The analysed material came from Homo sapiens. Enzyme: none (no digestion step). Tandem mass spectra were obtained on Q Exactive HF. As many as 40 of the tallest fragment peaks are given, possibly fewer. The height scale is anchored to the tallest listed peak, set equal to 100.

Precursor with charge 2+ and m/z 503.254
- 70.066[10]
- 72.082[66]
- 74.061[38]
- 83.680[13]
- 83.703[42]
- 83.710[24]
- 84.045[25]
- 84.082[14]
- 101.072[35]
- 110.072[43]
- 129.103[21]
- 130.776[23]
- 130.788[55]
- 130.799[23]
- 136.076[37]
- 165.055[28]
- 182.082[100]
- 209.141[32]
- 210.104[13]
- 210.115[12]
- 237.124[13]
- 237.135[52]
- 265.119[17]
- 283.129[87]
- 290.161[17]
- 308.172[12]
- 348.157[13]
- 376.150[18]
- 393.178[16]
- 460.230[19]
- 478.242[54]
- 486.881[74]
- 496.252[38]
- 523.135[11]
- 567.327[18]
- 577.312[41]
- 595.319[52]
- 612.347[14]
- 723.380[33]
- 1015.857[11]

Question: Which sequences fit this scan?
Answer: HVASTVQTY (near certain)

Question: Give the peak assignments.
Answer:
182.082,y1 +Y
283.129,y2 +T
237.135,b2 +HV
308.172,b3 +A
496.252,b5 +ST
595.319,b6 +V
723.380,b7 +Q
265.119,y2-18
393.178,y3-18
290.161,b3-18
478.242,b5-18
577.312,b6-18
209.141,a2
567.327,a6
72.082,V immonium
74.061,T immonium
84.045,Q-17 immonium
101.072,Q immonium
110.072,H immonium
136.076,Y immonium

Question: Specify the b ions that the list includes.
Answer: b2, b3, b5, b6 and b7.

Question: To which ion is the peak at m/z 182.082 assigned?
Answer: The signal at m/z 182.082 is annotated y1: the last residue (Y), charge 1+.

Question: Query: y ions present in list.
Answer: y1 and y2.

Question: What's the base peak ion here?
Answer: m/z 182.082 is identified as y1, representing the last residue (Y), charge 1+.